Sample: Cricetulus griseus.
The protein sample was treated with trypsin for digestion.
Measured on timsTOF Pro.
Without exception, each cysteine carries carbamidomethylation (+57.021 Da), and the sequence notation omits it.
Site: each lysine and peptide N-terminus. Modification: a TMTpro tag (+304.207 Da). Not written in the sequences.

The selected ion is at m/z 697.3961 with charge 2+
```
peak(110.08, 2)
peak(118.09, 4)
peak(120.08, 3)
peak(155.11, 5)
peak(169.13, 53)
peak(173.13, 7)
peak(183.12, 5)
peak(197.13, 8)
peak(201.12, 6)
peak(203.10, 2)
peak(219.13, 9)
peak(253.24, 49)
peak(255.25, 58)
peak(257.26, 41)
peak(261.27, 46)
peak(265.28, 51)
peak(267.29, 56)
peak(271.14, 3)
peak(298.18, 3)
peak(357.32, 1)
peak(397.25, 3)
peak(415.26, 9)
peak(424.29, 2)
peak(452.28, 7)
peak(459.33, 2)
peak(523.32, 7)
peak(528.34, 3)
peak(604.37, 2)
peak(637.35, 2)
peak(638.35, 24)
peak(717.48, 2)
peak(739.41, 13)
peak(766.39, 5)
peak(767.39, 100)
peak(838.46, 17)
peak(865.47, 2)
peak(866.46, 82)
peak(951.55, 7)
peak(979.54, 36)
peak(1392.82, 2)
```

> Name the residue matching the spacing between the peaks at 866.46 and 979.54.
Taking the difference yields 113.08, in agreement with leucine or isoleucine (L/I), residue mass 113.08.

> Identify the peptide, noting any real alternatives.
{"FADEVIPVTV": "99%"}

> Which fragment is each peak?
767.39 b4, 866.46 b5, 979.54 b6, 638.35 b3, 838.46 a5, 219.13 y2, 415.26 y4, 523.32 b2, 951.55 a6, 452.28 b1, 201.12 y2-H2O, 118.09 y1, 120.08 imm. F, 528.34 y5, 424.29 a1

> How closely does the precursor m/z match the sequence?
Theoretical m/z 697.3985; mass error -3.5 ppm.

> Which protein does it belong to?
Acetyl-CoA acetyltransferase, mitochondrial (Acat1, G3I0C8), residues 228 to 237.